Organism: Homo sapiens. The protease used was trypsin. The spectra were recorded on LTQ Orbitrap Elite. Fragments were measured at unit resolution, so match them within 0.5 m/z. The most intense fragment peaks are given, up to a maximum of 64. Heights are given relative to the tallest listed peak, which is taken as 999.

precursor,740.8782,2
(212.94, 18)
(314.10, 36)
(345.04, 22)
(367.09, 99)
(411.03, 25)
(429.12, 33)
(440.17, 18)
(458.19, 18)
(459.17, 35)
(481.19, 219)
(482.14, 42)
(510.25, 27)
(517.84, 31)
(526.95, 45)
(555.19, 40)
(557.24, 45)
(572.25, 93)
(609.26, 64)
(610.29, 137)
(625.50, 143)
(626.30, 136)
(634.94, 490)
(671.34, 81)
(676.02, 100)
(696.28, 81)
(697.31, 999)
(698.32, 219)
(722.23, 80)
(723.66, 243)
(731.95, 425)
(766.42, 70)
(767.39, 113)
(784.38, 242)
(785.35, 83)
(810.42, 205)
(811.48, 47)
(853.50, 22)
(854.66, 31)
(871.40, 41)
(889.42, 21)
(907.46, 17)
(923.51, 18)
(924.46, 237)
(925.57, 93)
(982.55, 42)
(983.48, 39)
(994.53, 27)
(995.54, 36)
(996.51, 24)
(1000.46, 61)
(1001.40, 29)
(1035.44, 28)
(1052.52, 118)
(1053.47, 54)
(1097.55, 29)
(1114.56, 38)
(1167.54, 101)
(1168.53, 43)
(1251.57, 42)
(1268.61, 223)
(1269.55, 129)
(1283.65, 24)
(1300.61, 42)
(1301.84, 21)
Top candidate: LVTDQNISENWR(+6.02) (almost certain, 99%)
Modified residues: a heavy SILAC label on R12 | Elemental formula: C57[13C]6H99N19O22 | Calculated monoisotopic mass: 1479.7413 Da | Explained intensity: 78% | Bonds covered: 10 of 11 | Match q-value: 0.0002 | Observed mass: 1479.742 Da | Order not fixed by the main ion series: L1-V2
Assignments:
(212.94, 18) (?)
(314.10, 36) (b3)
(345.04, 22) (?)
(367.09, 99) (y2)
(411.03, 25) (?)
(429.12, 33) (b4)
(440.17, 18) (?)
(458.19, 18) (?)
(459.17, 35) (?)
(481.19, 219) (y3)
(482.14, 42) (y3 iso1)
(510.25, 27) (?)
(517.84, 31) (?)
(526.95, 45) (y8++)
(555.19, 40) (?)
(557.24, 45) (b5)
(572.25, 93) (?)
(609.26, 64) (?)
(610.29, 137) (y4)
(625.50, 143) (?)
(626.30, 136) (?)
(634.94, 490) (y10++)
(671.34, 81) (b6)
(676.02, 100) (?)
(696.28, 81) (?)
(697.31, 999) (y5)
(698.32, 219) (y5 iso1)
(722.23, 80) (?)
(723.66, 243) (?)
(731.95, 425) (prec-H2O++)
(766.42, 70) (b7-H2O)
(767.39, 113) (b7-NH3)
(784.38, 242) (b7)
(785.35, 83) (b7 iso1)
(810.42, 205) (y6)
(811.48, 47) (y6 iso1)
(853.50, 22) (b8-H2O)
(854.66, 31) (?)
(871.40, 41) (b8)
(889.42, 21) (?)
(907.46, 17) (y7-NH3)
(923.51, 18) (?)
(924.46, 237) (y7)
(925.57, 93) (y7 iso1)
(982.55, 42) (b9-H2O)
(983.48, 39) (?)
(994.53, 27) (?)
(995.54, 36) (?)
(996.51, 24) (?)
(1000.46, 61) (b9)
(1001.40, 29) (b9 iso1)
(1035.44, 28) (y8-NH3)
(1052.52, 118) (y8)
(1053.47, 54) (y8 iso1)
(1097.55, 29) (b10-NH3)
(1114.56, 38) (b10)
(1167.54, 101) (y9)
(1168.53, 43) (y9 iso1)
(1251.57, 42) (y10-NH3)
(1268.61, 223) (y10)
(1269.55, 129) (y10 iso1)
(1283.65, 24) (b11-NH3)
(1300.61, 42) (b11)
(1301.84, 21) (?)